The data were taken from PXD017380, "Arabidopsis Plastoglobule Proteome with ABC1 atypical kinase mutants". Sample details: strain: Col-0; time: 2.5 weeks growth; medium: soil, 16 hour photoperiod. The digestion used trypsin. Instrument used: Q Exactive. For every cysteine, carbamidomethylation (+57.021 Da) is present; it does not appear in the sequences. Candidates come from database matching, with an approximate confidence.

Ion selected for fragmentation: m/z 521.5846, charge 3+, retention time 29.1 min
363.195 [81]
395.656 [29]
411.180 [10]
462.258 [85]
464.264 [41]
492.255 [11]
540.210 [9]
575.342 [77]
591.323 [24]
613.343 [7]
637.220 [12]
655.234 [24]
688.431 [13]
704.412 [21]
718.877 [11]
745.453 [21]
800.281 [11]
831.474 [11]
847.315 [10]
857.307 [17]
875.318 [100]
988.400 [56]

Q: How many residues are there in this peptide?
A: Number of residues: 14.

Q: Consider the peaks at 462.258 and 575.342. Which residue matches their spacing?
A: Peak-to-peak difference 113.084; matches leucine or isoleucine (L/I), residue mass 113.084.

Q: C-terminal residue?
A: Lysine (K)

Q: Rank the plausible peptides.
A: SEGHEDYGLLVSEK
Certainty: 99%

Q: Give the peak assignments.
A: y3+ (363.195), y4+ (462.258), b5+ (540.210), y5+ (575.342), b6-H2O+ (637.220), b6+ (655.234), y6+ (688.431), y7+ (745.453), b7-H2O+ (800.281), b8-H2O+ (857.307), b8+ (875.318), b9+ (988.400)

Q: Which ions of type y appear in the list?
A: y3, y4, y5, y6 and y7.